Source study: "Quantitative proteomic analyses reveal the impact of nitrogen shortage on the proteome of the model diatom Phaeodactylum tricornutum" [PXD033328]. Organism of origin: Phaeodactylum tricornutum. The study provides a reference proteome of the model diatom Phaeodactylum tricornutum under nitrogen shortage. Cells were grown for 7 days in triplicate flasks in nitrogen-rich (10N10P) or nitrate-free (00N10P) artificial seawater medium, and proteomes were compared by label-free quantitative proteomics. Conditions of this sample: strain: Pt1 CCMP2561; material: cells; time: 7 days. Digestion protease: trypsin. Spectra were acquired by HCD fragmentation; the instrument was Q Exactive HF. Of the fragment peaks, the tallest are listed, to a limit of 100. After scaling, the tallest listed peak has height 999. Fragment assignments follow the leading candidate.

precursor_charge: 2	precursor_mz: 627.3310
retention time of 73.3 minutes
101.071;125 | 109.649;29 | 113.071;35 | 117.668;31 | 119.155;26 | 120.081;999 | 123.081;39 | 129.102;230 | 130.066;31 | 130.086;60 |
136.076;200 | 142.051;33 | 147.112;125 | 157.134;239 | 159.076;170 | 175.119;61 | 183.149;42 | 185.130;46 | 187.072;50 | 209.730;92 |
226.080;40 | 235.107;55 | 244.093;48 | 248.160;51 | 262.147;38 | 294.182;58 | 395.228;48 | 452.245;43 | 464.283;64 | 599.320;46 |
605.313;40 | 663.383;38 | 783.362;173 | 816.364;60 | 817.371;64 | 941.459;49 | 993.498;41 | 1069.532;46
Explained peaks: 147.112 y1; 294.182 y2; 464.283 y4; 663.383 y6; 941.459 y8; 1069.532 y9; 185.130 b2; 129.102 y1-H2O; 130.086 y1-NH3; 157.134 a2; 235.107 internal YA; 244.093 internal QD; 101.071 imm. Q; 120.081 imm. F; 136.076 imm. Y
Sequence: ALQDYAQGLFK (0.99)
Formula: C58H88N14O17 | Monoisotopic mass: 1252.6452 Da | Precursor mass error: +1.8 ppm | Share of listed intensity explained: 65% | Bond coverage: 6 of 10 | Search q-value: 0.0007 | From protein: NADH:ubiquinone reductase (non-electrogenic) (PHATRDRAFT_11373, B7FV69) | Species: Phaeodactylum tricornutum | Measured neutral mass: 1252.647 Da